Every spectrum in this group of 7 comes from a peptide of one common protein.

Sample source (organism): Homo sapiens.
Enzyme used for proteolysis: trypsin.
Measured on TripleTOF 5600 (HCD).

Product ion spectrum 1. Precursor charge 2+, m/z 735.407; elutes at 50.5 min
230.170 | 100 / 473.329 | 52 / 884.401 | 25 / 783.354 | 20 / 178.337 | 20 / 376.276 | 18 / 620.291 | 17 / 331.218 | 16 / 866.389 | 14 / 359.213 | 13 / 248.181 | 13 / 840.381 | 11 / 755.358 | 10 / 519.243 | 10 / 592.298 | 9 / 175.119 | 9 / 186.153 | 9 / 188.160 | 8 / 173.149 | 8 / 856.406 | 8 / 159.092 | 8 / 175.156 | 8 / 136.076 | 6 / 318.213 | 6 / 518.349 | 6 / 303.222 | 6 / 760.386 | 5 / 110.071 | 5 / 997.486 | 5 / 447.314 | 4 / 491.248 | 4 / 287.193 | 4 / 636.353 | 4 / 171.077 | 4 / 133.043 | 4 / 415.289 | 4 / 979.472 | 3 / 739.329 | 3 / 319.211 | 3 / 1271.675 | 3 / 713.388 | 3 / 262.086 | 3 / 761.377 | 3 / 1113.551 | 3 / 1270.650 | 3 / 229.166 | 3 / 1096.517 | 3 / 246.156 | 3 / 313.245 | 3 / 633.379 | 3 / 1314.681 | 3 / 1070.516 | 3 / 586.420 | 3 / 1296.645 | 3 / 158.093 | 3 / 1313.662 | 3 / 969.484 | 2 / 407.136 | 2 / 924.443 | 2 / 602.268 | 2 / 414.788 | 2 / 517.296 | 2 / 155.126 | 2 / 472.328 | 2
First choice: [TMT6plex]-EC[Carbamidomethyl]TYTIPK[TMT6plex]
P(correct): 0.99
Competing matches: n/a
Matched peaks:
376.276: y1
473.329: y2
359.213: b1
519.243: b2
620.291: b3
783.354: b4
884.401: b5
997.486: b6
866.389: b5-H2O
979.472: b6-H2O
331.218: a1
491.248: a2
592.298: a3
755.358: a4
856.406: a5
133.043: imm C(cam)
136.076: imm Y
230.170: tag ion

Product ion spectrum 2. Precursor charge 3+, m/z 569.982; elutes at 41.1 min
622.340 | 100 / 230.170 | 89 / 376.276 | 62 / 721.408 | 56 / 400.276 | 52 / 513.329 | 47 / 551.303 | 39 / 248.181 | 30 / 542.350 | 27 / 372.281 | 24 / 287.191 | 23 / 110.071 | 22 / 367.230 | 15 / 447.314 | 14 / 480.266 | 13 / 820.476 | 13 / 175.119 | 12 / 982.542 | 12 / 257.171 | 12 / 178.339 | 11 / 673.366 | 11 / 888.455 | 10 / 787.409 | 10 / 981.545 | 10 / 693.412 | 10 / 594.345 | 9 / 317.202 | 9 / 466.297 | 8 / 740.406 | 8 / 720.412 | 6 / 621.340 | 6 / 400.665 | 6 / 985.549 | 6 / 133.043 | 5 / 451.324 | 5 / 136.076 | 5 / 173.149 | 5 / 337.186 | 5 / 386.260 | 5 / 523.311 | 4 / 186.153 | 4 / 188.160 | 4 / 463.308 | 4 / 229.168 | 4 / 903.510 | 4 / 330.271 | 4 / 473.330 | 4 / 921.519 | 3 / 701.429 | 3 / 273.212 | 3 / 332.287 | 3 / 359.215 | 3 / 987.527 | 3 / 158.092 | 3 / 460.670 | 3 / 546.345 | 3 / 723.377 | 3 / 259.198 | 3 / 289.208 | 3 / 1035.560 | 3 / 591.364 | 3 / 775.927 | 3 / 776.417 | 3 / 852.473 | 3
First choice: [TMT6plex]-SYAAVVTNC[Carbamidomethyl]HK[TMT6plex]
P(correct): 0.99
Competing matches: n/a
Matched peaks:
376.276: y1
513.329: y2
257.171: y2++
673.366: y3
337.186: y3++
787.409: y4
888.455: y5
987.527: y6
317.202: b1
480.266: b2
551.303: b3
622.340: b4
721.408: b5
820.476: b6
921.519: b7
1035.560: b8
903.510: b7-H2O
289.208: a1
523.311: a3
594.345: a4
693.412: a5
110.071: imm H
133.043: imm C(cam)
136.076: imm Y
230.170: tag ion

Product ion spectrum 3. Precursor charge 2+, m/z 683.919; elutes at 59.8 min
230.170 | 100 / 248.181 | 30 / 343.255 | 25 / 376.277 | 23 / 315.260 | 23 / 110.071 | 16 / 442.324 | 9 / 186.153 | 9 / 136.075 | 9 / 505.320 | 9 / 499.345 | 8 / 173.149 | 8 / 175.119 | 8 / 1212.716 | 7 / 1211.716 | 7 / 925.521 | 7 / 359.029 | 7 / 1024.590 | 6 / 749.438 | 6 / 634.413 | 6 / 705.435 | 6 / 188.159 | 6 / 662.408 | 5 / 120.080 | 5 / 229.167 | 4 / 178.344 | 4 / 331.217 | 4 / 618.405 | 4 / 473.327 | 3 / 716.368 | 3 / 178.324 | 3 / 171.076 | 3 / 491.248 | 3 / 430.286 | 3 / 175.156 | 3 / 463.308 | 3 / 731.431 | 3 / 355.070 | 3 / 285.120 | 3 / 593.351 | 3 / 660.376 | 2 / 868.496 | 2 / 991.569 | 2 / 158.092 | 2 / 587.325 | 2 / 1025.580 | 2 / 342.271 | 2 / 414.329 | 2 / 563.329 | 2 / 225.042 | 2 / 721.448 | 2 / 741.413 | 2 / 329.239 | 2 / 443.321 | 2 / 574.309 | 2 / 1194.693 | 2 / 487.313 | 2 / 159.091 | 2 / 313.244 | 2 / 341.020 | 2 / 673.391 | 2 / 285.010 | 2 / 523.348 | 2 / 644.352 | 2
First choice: [TMT6plex]-IVGYSIEK[TMT6plex]
P(correct): 0.99
Competing matches: n/a
Matched peaks:
376.277: y1
505.320: y2
618.405: y3
705.435: y4
868.496: y5
925.521: y6
1024.590: y7
343.255: b1
442.324: b2
499.345: b3
662.408: b4
749.438: b5
991.569: b7
487.313: y2-H2O
731.431: b5-H2O
315.260: a1
414.329: a2
634.413: a4
721.448: a5
136.075: imm Y
230.170: tag ion

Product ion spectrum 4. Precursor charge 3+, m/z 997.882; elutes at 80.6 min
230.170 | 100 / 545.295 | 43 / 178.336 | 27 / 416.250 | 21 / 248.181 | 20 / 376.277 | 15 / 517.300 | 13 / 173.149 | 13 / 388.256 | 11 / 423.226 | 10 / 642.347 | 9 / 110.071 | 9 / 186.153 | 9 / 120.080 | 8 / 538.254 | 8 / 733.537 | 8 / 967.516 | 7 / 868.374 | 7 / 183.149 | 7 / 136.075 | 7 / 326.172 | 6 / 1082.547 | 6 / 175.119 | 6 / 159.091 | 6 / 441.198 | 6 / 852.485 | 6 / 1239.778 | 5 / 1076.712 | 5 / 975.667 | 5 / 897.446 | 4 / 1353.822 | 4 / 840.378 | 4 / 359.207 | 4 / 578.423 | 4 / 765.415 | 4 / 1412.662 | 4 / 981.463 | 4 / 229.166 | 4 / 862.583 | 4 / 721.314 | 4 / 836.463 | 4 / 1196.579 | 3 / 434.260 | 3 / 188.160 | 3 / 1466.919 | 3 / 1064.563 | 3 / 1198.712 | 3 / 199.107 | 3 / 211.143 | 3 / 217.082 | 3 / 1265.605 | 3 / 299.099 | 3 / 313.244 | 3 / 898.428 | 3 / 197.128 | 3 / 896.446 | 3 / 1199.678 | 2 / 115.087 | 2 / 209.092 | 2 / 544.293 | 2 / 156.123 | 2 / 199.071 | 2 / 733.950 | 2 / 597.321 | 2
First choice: [TMT6plex]-WEPPLDDGGSEIINYTLEK[TMT6plex]K[TMT6plex]
P(correct): 0.99
Competing matches: n/a
Matched peaks:
376.277: y1
733.537: y2
862.583: y3
975.667: y4
1076.712: y5
1239.778: y6
1353.822: y7
1466.919: y8
733.950: y8++
416.250: b1
545.295: b2
642.347: b3
852.485: b5
967.516: b6
1082.547: b7
1196.579: b9
1412.662: b11
1265.605: b10-H2O
388.256: a1
517.300: a2
326.172: PLD internal
423.226: PPLD internal
441.198: PLDD internal
538.254: PPLDD internal
136.075: imm Y
159.091: imm W
230.170: tag ion

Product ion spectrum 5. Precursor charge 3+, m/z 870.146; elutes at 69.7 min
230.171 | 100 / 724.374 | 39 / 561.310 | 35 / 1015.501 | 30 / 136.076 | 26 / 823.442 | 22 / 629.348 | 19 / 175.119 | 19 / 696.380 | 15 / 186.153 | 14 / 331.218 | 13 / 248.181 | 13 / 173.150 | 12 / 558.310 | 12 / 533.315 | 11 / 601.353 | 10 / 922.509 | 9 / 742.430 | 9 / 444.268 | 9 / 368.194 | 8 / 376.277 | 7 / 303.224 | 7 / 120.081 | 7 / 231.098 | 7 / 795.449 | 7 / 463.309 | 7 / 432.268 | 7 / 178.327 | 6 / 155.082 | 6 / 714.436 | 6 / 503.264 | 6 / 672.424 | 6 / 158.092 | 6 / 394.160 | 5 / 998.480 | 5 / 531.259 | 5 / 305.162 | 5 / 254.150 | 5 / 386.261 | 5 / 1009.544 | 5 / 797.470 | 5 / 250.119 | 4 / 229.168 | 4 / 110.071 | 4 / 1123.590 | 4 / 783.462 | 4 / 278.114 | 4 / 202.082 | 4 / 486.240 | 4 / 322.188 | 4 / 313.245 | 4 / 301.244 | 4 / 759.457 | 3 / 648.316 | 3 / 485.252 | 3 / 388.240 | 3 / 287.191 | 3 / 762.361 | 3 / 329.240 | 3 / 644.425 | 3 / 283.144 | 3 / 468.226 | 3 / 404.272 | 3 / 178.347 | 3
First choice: [TMT6plex]-TTEYVVSNLK[TMT6plex]PGVNYYFR
P(correct): 0.99
Competing matches: n/a
Matched peaks:
175.119: y1
322.188: y2
485.252: y3
648.316: y4
762.361: y5
1015.501: y8
331.218: b1
432.268: b2
561.310: b3
724.374: b4
823.442: b5
922.509: b6
1009.544: b7
1123.590: b8
797.470: b10++
158.092: y1-NH3
305.162: y2-NH3
468.226: y3-NH3
998.480: y8-NH3
303.224: a1
404.272: a2
533.315: a3
696.380: a4
795.449: a5
155.082: PG internal
202.082: SN internal
231.098: TE internal
250.119: NY-CO internal
254.150: PGV internal
278.114: NY internal
368.194: PGVN internal
394.160: TEY internal
531.259: PGVNY internal
672.424: SNLK[TMT6plex] internal
120.081: imm F
136.076: imm Y
230.171: tag ion

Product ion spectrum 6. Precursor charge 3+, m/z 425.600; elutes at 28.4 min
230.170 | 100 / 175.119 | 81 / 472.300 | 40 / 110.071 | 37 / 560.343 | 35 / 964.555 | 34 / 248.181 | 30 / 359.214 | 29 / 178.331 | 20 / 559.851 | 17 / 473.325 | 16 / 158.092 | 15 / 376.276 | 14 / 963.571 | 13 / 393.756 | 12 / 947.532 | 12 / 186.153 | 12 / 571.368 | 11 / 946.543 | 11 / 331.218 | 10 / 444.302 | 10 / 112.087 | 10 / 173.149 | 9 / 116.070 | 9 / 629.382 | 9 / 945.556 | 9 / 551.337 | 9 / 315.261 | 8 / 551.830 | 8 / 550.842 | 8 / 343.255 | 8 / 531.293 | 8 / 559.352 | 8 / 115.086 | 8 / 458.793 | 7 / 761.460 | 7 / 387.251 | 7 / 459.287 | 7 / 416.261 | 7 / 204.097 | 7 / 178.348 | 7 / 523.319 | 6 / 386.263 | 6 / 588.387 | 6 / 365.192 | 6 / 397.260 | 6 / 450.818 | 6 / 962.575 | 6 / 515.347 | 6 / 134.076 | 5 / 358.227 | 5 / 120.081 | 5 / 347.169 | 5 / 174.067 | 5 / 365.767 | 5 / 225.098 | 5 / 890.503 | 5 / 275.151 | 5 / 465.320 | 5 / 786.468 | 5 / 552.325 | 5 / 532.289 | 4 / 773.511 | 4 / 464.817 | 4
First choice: [TMT6plex]-ELVK[TMT6plex]GDR
P(correct): 0.90
Competing matches: n/a
Matched peaks:
175.119: y1
347.169: y3
458.793: y6++
359.214: b1
472.300: b2
571.368: b3
464.817: b4++
550.842: b6++
158.092: y1-NH3
786.468: y5-NH3
331.218: a1
444.302: a2
629.382: VK[TMT6plex]GD internal
112.087: imm R-NH3
230.170: tag ion
465.320: b4++ 13C

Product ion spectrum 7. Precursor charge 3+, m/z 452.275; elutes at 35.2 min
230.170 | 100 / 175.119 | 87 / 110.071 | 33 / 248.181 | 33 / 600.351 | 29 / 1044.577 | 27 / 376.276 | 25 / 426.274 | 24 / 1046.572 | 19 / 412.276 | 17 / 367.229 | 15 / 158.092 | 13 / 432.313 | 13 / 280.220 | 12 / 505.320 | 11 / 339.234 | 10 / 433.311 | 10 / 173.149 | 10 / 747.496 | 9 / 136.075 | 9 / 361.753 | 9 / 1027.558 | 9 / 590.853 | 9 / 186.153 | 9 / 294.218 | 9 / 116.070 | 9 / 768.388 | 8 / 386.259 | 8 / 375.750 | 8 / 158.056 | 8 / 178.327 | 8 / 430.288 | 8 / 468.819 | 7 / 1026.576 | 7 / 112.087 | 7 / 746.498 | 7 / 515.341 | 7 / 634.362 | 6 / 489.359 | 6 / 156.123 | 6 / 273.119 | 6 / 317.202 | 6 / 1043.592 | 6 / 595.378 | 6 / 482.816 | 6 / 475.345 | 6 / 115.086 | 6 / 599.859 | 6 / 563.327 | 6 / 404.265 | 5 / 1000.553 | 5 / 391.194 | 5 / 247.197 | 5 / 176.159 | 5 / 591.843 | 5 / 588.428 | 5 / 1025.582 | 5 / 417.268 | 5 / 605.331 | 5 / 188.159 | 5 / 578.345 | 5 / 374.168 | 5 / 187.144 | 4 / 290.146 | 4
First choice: [TMT6plex]-K[TMT6plex]YTLTDR
P(correct): 0.99
Competing matches: n/a
Matched peaks:
175.119: y1
290.146: y2
391.194: y3
605.331: y5
768.388: y6
294.218: b1++
375.750: b2++
426.274: b3++
482.816: b4++
590.853: b6++
158.092: y1-NH3
273.119: y2-NH3
374.168: y3-NH3
417.268: b3-H2O++
112.087: imm R-NH3
136.075: imm Y
230.170: tag ion

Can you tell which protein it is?
Titin (TTN, Q8WZ42).